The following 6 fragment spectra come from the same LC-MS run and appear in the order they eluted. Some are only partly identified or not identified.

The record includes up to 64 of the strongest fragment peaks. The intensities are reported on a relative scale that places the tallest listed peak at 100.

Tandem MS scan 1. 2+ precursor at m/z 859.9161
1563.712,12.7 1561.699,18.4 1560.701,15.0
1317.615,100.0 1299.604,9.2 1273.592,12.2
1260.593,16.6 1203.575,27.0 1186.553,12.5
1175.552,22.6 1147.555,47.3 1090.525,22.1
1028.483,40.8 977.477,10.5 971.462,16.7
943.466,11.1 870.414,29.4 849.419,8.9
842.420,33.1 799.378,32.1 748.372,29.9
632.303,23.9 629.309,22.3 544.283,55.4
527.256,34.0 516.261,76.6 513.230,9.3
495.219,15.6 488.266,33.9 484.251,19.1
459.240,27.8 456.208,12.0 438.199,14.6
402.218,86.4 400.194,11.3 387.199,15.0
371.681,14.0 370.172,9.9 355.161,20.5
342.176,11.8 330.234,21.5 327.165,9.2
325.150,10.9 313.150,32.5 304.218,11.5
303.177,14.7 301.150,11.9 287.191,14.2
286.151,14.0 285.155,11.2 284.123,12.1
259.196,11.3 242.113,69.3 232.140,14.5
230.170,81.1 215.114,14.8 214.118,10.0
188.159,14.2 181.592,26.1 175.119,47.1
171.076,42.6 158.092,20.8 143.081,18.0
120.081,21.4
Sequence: (tmt)-GDGGP(ox)P(ox)GATGFP(ox)GAAGR (moderate)
Peak annotations:
1563.712,12.7(unassigned) 1561.699,18.4(unassigned) 1560.701,15.0(unassigned)
1317.615,100.0(y15) 1299.604,9.2(y15-H2O) 1273.592,12.2(unassigned)
1260.593,16.6(y14) 1203.575,27.0(y13) 1186.553,12.5(y13-NH3)
1175.552,22.6(b11) 1147.555,47.3(a11) 1090.525,22.1(y12)
1028.483,40.8(b10) 977.477,10.5(y11) 971.462,16.7(b9)
943.466,11.1(a9) 870.414,29.4(b8) 849.419,8.9(y9)
842.420,33.1(a8) 799.378,32.1(b7) 748.372,29.9(y8)
632.303,23.9(unassigned) 629.309,22.3(b5) 544.283,55.4(y6)
527.256,34.0(y6-NH3) 516.261,76.6(b4) 513.230,9.3(int P(ox)P(ox)GATG)
495.219,15.6(unassigned) 488.266,33.9(a4) 484.251,19.1(unassigned)
459.240,27.8(b3) 456.208,12.0(int P(ox)P(ox)GAT) 438.199,14.6(unassigned)
402.218,86.4(b2) 400.194,11.3(unassigned) 387.199,15.0(unassigned)
371.681,14.0(unassigned) 370.172,9.9(int P(ox)GAAG) 355.161,20.5(int P(ox)P(ox)GA)
342.176,11.8(unassigned) 330.234,21.5(unassigned) 327.165,9.2(unassigned)
325.150,10.9(unassigned) 313.150,32.5(int P(ox)GAA) 304.218,11.5(unassigned)
303.177,14.7(y3) 301.150,11.9(unassigned) 287.191,14.2(b1)
286.151,14.0(y3-NH3) 285.155,11.2(unassigned) 284.123,12.1(int GP(ox)P(ox))
259.196,11.3(a1) 242.113,69.3(int P(ox)GA) 232.140,14.5(y2)
230.170,81.1(cleaved tag) 215.114,14.8(y2-NH3) 214.118,10.0(unassigned)
188.159,14.2(unassigned) 181.592,26.1(unassigned) 175.119,47.1(y1)
171.076,42.6(int GP(ox)) 158.092,20.8(y1-NH3) 143.081,18.0(int AA)
120.081,21.4(imm. F)

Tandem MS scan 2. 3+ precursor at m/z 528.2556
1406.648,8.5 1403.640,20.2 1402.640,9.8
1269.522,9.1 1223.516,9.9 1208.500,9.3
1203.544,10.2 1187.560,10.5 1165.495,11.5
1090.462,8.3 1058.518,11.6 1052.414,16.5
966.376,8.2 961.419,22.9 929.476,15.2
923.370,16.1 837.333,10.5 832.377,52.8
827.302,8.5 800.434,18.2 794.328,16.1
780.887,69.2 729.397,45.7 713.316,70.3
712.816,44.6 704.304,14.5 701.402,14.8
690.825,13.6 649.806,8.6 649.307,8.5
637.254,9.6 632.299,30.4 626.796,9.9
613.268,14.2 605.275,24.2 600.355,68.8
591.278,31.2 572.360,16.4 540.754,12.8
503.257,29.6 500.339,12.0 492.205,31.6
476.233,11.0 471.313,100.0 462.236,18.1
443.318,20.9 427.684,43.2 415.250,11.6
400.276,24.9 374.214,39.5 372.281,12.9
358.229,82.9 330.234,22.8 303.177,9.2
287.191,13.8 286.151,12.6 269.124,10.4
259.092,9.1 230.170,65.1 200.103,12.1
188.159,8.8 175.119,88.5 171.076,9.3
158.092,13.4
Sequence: (tmt)-QLEEAEEEAQR with a sodium ion in place of a proton (+21.982 Da) (unlocalised) (high)
Peak annotations:
1406.648,8.5(unassigned) 1403.640,20.2(unassigned) 1402.640,9.8(unassigned)
1269.522,9.1(unassigned) 1223.516,9.9(unassigned) 1208.500,9.3(y10-NH3)
1203.544,10.2(unassigned) 1187.560,10.5(unassigned) 1165.495,11.5(unassigned)
1090.462,8.3(unassigned) 1058.518,11.6(unassigned) 1052.414,16.5(unassigned)
966.376,8.2(y8-NH3) 961.419,22.9(unassigned) 929.476,15.2(unassigned)
923.370,16.1(unassigned) 837.333,10.5(y7-NH3) 832.377,52.8(unassigned)
827.302,8.5(unassigned) 800.434,18.2(b5) 794.328,16.1(unassigned)
780.887,69.2(unassigned) 729.397,45.7(b4) 713.316,70.3(unassigned)
712.816,44.6(unassigned) 704.304,14.5(unassigned) 701.402,14.8(a4)
690.825,13.6(unassigned) 649.806,8.6(unassigned) 649.307,8.5(unassigned)
637.254,9.6(unassigned) 632.299,30.4(y5) 626.796,9.9(unassigned)
613.268,14.2(y10(2+)) 605.275,24.2(unassigned) 600.355,68.8(b3)
591.278,31.2(unassigned) 572.360,16.4(a3) 540.754,12.8(unassigned)
503.257,29.6(y4) 500.339,12.0(unassigned) 492.205,31.6(y8(2+))
476.233,11.0(unassigned) 471.313,100.0(b2) 462.236,18.1(unassigned)
443.318,20.9(a2) 427.684,43.2(y7(2+)) 415.250,11.6(unassigned)
400.276,24.9(unassigned) 374.214,39.5(y3) 372.281,12.9(unassigned)
358.229,82.9(b1) 330.234,22.8(a1) 303.177,9.2(y2)
287.191,13.8(unassigned) 286.151,12.6(y2-NH3) 269.124,10.4(unassigned)
259.092,9.1(int EE) 230.170,65.1(cleaved tag) 200.103,12.1(int AQ)
188.159,8.8(unassigned) 175.119,88.5(y1) 171.076,9.3(unassigned)
158.092,13.4(y1-NH3)

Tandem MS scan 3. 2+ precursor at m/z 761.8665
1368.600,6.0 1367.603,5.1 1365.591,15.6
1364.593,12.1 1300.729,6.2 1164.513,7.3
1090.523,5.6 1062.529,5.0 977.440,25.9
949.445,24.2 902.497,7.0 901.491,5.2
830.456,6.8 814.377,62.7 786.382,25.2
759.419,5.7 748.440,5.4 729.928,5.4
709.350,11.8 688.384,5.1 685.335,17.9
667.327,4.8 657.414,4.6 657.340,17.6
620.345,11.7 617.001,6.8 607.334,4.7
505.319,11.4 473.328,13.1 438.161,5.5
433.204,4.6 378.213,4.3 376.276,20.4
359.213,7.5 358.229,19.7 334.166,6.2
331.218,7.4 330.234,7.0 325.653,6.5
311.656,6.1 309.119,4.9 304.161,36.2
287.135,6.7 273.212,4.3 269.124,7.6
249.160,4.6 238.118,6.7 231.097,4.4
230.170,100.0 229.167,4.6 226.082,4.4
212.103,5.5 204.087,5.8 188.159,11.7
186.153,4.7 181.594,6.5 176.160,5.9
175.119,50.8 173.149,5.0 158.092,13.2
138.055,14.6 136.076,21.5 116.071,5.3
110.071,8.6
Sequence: (tmt)-EDQT(-h2o)EYLEER (low) or (tmt)-ED(-h2o)QTEYLEER (very low)
Peak annotations under the best match:
1368.600,6.0(unassigned) 1367.603,5.1(unassigned) 1365.591,15.6(unassigned)
1364.593,12.1(unassigned) 1300.729,6.2(unassigned) 1164.513,7.3(y9)
1090.523,5.6(b7) 1062.529,5.0(a7) 977.440,25.9(b6)
949.445,24.2(a6) 902.497,7.0(unassigned) 901.491,5.2(unassigned)
830.456,6.8(unassigned) 814.377,62.7(b5) 786.382,25.2(a5)
759.419,5.7(unassigned) 748.440,5.4(unassigned) 729.928,5.4(unassigned)
709.350,11.8(y5) 688.384,5.1(unassigned) 685.335,17.9(b4)
667.327,4.8(b4-H2O) 657.414,4.6(unassigned) 657.340,17.6(a4)
620.345,11.7(unassigned) 617.001,6.8(unassigned) 607.334,4.7(unassigned)
505.319,11.4(unassigned) 473.328,13.1(unassigned) 438.161,5.5(unassigned)
433.204,4.6(y3) 378.213,4.3(unassigned) 376.276,20.4(unassigned)
359.213,7.5(b1) 358.229,19.7(unassigned) 334.166,6.2(unassigned)
331.218,7.4(a1) 330.234,7.0(unassigned) 325.653,6.5(unassigned)
311.656,6.1(unassigned) 309.119,4.9(unassigned) 304.161,36.2(y2)
287.135,6.7(y2-NH3) 273.212,4.3(unassigned) 269.124,7.6(unassigned)
249.160,4.6(unassigned) 238.118,6.7(unassigned) 231.097,4.4(unassigned)
230.170,100.0(cleaved tag) 229.167,4.6(unassigned) 226.082,4.4(unassigned)
212.103,5.5(unassigned) 204.087,5.8(unassigned) 188.159,11.7(unassigned)
186.153,4.7(unassigned) 181.594,6.5(unassigned) 176.160,5.9(unassigned)
175.119,50.8(y1) 173.149,5.0(unassigned) 158.092,13.2(y1-NH3)
138.055,14.6(unassigned) 136.076,21.5(imm. Y) 116.071,5.3(unassigned)
110.071,8.6(unassigned)

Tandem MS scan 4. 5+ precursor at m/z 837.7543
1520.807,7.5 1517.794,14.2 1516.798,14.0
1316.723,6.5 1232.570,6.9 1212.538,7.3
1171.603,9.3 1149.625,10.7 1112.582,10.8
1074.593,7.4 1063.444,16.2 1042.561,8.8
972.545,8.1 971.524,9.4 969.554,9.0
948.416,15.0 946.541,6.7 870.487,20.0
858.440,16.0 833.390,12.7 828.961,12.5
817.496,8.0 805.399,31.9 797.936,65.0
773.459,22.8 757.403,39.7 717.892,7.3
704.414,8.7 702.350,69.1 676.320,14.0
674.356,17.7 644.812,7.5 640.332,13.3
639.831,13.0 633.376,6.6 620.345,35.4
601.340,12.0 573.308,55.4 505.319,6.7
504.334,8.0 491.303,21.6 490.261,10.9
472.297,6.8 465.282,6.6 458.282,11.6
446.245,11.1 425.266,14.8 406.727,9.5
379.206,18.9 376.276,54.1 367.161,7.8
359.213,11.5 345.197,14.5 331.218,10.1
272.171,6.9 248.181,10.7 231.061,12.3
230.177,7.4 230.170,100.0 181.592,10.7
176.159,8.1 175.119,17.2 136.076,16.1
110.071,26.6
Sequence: (tmt)-DLDEMDDEDDDDDVGDHDEEHP(ox)GMEVVLHEDK(tmt) via the M+1 peak (moderate) or (tmt)-DLDEMDDEDDDDDVGDHDEEHPGM(ox)EVVLHEDK(tmt) via the M+1 peak (very low)
Peak annotations under the best match:
1520.807,7.5(unassigned) 1517.794,14.2(unassigned) 1516.798,14.0(unassigned)
1316.723,6.5(unassigned) 1232.570,6.9(unassigned) 1212.538,7.3(unassigned)
1171.603,9.3(unassigned) 1149.625,10.7(unassigned) 1112.582,10.8(unassigned)
1074.593,7.4(unassigned) 1063.444,16.2(b7) 1042.561,8.8(unassigned)
972.545,8.1(unassigned) 971.524,9.4(unassigned) 969.554,9.0(y6)
948.416,15.0(b6) 946.541,6.7(unassigned) 870.487,20.0(y5)
858.440,16.0(unassigned) 833.390,12.7(b5) 828.961,12.5(unassigned)
817.496,8.0(unassigned) 805.399,31.9(a5) 797.936,65.0(unassigned)
773.459,22.8(unassigned) 757.403,39.7(y4) 717.892,7.3(unassigned)
704.414,8.7(unassigned) 702.350,69.1(b4) 676.320,14.0(unassigned)
674.356,17.7(a4) 644.812,7.5(unassigned) 640.332,13.3(unassigned)
639.831,13.0(unassigned) 633.376,6.6(unassigned) 620.345,35.4(y3)
601.340,12.0(unassigned) 573.308,55.4(b3) 505.319,6.7(unassigned)
504.334,8.0(unassigned) 491.303,21.6(y2) 490.261,10.9(unassigned)
472.297,6.8(unassigned) 465.282,6.6(unassigned) 458.282,11.6(b2)
446.245,11.1(unassigned) 425.266,14.8(unassigned) 406.727,9.5(unassigned)
379.206,18.9(y4(2+)) 376.276,54.1(y1) 367.161,7.8(unassigned)
359.213,11.5(unassigned) 345.197,14.5(b1) 331.218,10.1(unassigned)
272.171,6.9(unassigned) 248.181,10.7(unassigned) 231.061,12.3(unassigned)
230.177,7.4(unassigned) 230.170,100.0(cleaved tag) 181.592,10.7(unassigned)
176.159,8.1(unassigned) 175.119,17.2(unassigned) 136.076,16.1(unassigned)
110.071,26.6(imm. H)

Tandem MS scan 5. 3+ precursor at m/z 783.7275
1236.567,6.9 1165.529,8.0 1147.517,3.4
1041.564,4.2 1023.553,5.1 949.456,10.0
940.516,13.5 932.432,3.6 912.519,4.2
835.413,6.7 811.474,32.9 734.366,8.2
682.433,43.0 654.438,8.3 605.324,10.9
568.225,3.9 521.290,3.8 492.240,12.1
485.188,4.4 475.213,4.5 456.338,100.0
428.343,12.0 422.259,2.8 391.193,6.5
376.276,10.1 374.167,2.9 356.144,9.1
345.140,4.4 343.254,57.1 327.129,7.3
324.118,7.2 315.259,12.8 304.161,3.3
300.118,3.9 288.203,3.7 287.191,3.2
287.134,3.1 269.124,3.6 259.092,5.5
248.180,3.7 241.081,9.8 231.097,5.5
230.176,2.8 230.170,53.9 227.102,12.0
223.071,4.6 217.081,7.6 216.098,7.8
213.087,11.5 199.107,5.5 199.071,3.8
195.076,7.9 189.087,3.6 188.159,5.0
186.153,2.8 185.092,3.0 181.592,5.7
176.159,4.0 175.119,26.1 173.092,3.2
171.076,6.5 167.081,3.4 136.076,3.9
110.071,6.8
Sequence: (tmt)-LIPEEETAASENTEITSER via the M+1 peak (very high)
Peak annotations:
1236.567,6.9(y11) 1165.529,8.0(y10) 1147.517,3.4(y10-H2O)
1041.564,4.2(b7) 1023.553,5.1(b7-H2O) 949.456,10.0(y8)
940.516,13.5(b6) 932.432,3.6(y8-NH3) 912.519,4.2(a6)
835.413,6.7(y7) 811.474,32.9(b5) 734.366,8.2(y6)
682.433,43.0(b4) 654.438,8.3(a4) 605.324,10.9(y5)
568.225,3.9(unassigned) 521.290,3.8(unassigned) 492.240,12.1(y4)
485.188,4.4(int PEEE) 475.213,4.5(y4-NH3) 456.338,100.0(b2)
428.343,12.0(a2) 422.259,2.8(unassigned) 391.193,6.5(y3)
376.276,10.1(unassigned) 374.167,2.9(y3-NH3) 356.144,9.1(int PEE)
345.140,4.4(int ENT) 343.254,57.1(b1) 327.129,7.3(int ENT-H2O)
324.118,7.2(unassigned) 315.259,12.8(a1) 304.161,3.3(y2)
300.118,3.9(unassigned) 288.203,3.7(unassigned) 287.191,3.2(unassigned)
287.134,3.1(y2-NH3) 269.124,3.6(unassigned) 259.092,5.5(int EE)
248.180,3.7(unassigned) 241.081,9.8(int EE-H2O) 231.097,5.5(int ET)
230.176,2.8(unassigned) 230.170,53.9(cleaved tag) 227.102,12.0(int PE)
223.071,4.6(unassigned) 217.081,7.6(int SE) 216.098,7.8(int NT)
213.087,11.5(int ET-H2O) 199.107,5.5(int PE-CO) 199.071,3.8(int SE-H2O)
195.076,7.9(unassigned) 189.087,3.6(int TS) 188.159,5.0(unassigned)
186.153,2.8(unassigned) 185.092,3.0(unassigned) 181.592,5.7(unassigned)
176.159,4.0(unassigned) 175.119,26.1(y1) 173.092,3.2(int TA)
171.076,6.5(int TS-H2O) 167.081,3.4(unassigned) 136.076,3.9(unassigned)
110.071,6.8(unassigned)

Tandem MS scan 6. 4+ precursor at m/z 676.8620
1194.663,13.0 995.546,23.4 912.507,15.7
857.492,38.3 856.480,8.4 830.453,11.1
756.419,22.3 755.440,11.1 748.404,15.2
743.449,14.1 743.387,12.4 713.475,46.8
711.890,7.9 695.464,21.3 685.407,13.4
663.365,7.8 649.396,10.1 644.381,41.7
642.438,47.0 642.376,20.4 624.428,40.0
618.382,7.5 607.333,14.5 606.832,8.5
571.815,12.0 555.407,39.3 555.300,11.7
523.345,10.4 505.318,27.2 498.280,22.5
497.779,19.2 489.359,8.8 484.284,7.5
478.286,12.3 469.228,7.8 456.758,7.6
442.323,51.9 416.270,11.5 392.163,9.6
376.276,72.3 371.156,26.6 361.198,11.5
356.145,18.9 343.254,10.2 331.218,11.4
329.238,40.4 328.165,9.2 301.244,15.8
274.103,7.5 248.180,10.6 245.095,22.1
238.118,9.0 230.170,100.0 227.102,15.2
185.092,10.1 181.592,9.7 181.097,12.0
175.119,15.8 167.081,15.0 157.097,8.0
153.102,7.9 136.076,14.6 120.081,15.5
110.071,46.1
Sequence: (tmt)-VIISAPSADAPMFVMGMNHEK(tmt) via the M+1 peak (high)
Peak annotations:
1194.663,13.0(unassigned) 995.546,23.4(unassigned) 912.507,15.7(unassigned)
857.492,38.3(unassigned) 856.480,8.4(unassigned) 830.453,11.1(unassigned)
756.419,22.3(y4) 755.440,11.1(unassigned) 748.404,15.2(unassigned)
743.449,14.1(unassigned) 743.387,12.4(unassigned) 713.475,46.8(b5)
711.890,7.9(unassigned) 695.464,21.3(b5-H2O) 685.407,13.4(unassigned)
663.365,7.8(unassigned) 649.396,10.1(unassigned) 644.381,41.7(unassigned)
642.438,47.0(b4) 642.376,20.4(y3) 624.428,40.0(b4-H2O)
618.382,7.5(unassigned) 607.333,14.5(unassigned) 606.832,8.5(unassigned)
571.815,12.0(unassigned) 555.407,39.3(b3) 555.300,11.7(unassigned)
523.345,10.4(unassigned) 505.318,27.2(y2) 498.280,22.5(unassigned)
497.779,19.2(unassigned) 489.359,8.8(unassigned) 484.284,7.5(unassigned)
478.286,12.3(unassigned) 469.228,7.8(unassigned) 456.758,7.6(unassigned)
442.323,51.9(b2) 416.270,11.5(unassigned) 392.163,9.6(unassigned)
376.276,72.3(y1) 371.156,26.6(int PSAD) 361.198,11.5(unassigned)
356.145,18.9(unassigned) 343.254,10.2(unassigned) 331.218,11.4(unassigned)
329.238,40.4(b1) 328.165,9.2(unassigned) 301.244,15.8(a1)
274.103,7.5(int SAD) 248.180,10.6(unassigned) 245.095,22.1(unassigned)
238.118,9.0(unassigned) 230.170,100.0(cleaved tag) 227.102,15.2(unassigned)
185.092,10.1(unassigned) 181.592,9.7(unassigned) 181.097,12.0(unassigned)
175.119,15.8(unassigned) 167.081,15.0(unassigned) 157.097,8.0(unassigned)
153.102,7.9(unassigned) 136.076,14.6(unassigned) 120.081,15.5(imm. F)
110.071,46.1(imm. H)

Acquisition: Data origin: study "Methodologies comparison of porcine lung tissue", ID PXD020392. The sample derives from Sus scrofa domesticus. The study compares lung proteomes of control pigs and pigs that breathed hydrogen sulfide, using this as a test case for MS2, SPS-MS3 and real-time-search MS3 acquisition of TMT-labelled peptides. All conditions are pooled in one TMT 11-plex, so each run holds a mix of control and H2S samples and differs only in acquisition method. Sample details: material: lung tissue; tmt mix: control and hydrogen sulfide inhalation lung samples; fraction: fraction 4. Cleavage enzyme: trypsin. Fragmentation by HCD; spectra measured on Orbitrap Fusion Lumos.